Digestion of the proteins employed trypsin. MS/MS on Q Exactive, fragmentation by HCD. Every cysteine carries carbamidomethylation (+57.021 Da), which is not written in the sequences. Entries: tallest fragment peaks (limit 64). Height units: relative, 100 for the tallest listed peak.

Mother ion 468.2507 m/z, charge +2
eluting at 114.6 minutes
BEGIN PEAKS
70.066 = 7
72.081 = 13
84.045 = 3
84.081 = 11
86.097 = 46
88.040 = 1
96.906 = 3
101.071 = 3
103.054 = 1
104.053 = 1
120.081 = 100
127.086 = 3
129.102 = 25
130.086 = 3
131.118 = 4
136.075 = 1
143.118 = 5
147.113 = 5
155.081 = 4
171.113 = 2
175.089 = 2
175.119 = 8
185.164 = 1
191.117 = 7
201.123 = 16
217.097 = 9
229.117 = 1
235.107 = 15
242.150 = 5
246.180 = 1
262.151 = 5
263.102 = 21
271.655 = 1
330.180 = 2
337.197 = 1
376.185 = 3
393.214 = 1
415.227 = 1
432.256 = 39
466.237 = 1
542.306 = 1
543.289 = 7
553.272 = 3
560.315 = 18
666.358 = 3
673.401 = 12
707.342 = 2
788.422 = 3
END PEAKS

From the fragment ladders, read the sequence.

The precursor ion at m/z 468.2507 carries charge 2+, so its neutral mass is 934.487 Da.

The y ladder begins at 19.018 (water plus a proton) and is read from the C-terminus:
y1 175.119: +156.101 = R
y2 262.151: +87.032 = S
y4 432.256: +170.105 = a gap, perhaps A + V, or G + L/I
y5 560.315: +128.059 = Q
y6 673.401: +113.086 = L/I
y7 788.422: +115.021 = D
Gap between the last y ion and the whole peptide (MH+): 147.07 = F

b series, read from the N-terminus, starting from a proton (1.007):
b2 263.102: +262.095 = a gap, perhaps D + F, or M + M
b3 376.185: +113.083 = L/I

Putting the steps together: FDLQ[170.105 Da]SR. This is not a full sequence. Each L may be isoleucine.

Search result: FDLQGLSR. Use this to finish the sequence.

GL weighs 170.106, for the gap of 170.105.
Whole peptide: calculated 934.487 Da, measured 934.487.

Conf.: firm
Peak labels:
* 120.081 = F immonium
* 86.097 = L/I immonium
* 432.256 = y4
* 263.102 = b2
* 560.315 = y5
* 201.123 = LS internal
* 235.107 = a2
* 673.401 = y6
* 175.119 = y1
* 543.289 = y5-NH3
* 262.151 = y2
* 242.150 = LQ internal
* 143.118 = GL-CO internal
* 788.422 = y7
* 84.045 = Q-NH3 immonium
* 101.071 = Q immonium
* 376.185 = b3
* 171.113 = GL internal
* 229.117 = DL internal
* 271.655 = y5-H2O 2+
* 542.306 = y5-H2O
* 415.227 = y4-NH3
* 88.040 = D immonium